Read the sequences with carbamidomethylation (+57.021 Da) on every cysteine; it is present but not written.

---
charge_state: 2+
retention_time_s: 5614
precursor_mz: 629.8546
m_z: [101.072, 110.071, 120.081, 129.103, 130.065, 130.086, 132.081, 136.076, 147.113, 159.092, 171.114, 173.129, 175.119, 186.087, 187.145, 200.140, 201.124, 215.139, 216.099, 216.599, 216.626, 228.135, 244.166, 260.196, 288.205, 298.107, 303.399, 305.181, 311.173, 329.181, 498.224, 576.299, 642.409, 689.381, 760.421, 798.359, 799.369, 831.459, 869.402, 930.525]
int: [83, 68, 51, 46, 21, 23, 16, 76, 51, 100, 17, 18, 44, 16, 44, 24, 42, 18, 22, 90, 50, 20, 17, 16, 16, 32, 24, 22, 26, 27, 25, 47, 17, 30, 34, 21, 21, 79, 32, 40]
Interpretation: LSQVAAISNDLK (almost certain)
Modifications: none
Theoretical neutral mass: 1257.6929 Da
Explained intensity: 38%
Bonds covered: 8 of 11
Observed mass: 1257.695 Da
Explained peaks: 101.07 (imm Q), 129.10 (y1-H2O), 130.09 (y1-NH3), 147.11 (y1), 173.13 (a2), 201.12 (b2), 260.20 (y2), 311.17 (b3-H2O), 329.18 (b3), 576.30 (y5), 689.38 (y6), 760.42 (y7), 831.46 (y8), 930.53 (y9)

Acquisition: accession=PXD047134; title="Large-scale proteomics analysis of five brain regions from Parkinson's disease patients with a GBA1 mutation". Sample origin: Homo sapiens. The sample: material: brain tissue; clinical group: idiopathic Parkinson's disease. Cleavage enzyme: trypsin. Instrument and fragmentation method: Q Exactive HF, HCD.